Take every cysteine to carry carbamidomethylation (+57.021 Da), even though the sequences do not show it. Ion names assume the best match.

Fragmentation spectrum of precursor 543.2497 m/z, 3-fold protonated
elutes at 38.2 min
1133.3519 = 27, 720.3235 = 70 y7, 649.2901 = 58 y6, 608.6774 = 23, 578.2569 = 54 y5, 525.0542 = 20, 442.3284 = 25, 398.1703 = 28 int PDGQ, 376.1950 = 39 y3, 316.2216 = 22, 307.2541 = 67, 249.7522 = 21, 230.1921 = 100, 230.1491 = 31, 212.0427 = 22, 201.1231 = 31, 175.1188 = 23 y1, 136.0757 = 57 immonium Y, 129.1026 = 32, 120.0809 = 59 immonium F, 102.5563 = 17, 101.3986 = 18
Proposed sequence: FSPDGQYLAASDSNR, 90%
PTMs: none
Calculated monoisotopic mass: 1626.7274 Da
Precursor mass error: -0.1 ppm
Matched intensity: 46%
Bonds covered: 5 of 14
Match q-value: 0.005
Neutral mass: 1626.727 Da
Order not fixed by the main ion series: F1-L8, S11-D12, S13-N14

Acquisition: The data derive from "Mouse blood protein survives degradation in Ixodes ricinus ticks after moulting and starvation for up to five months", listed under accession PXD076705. The biological material was derived from Ixodes ricinus. Pooled ticks were crushed in PBS with protease inhibitor, then reduced, alkylated and cleaned by SP3. Trypsin/Lys-C digest; nano C18 LC with a 66 min gradient; Q Exactive data-dependent acquisition, top 12. Recorded for this sample: material: whole tick protein extract (pooled ticks). Digestion enzyme: trypsin. Peptides were fragmented with HCD and the spectra were recorded on Q Exactive HF.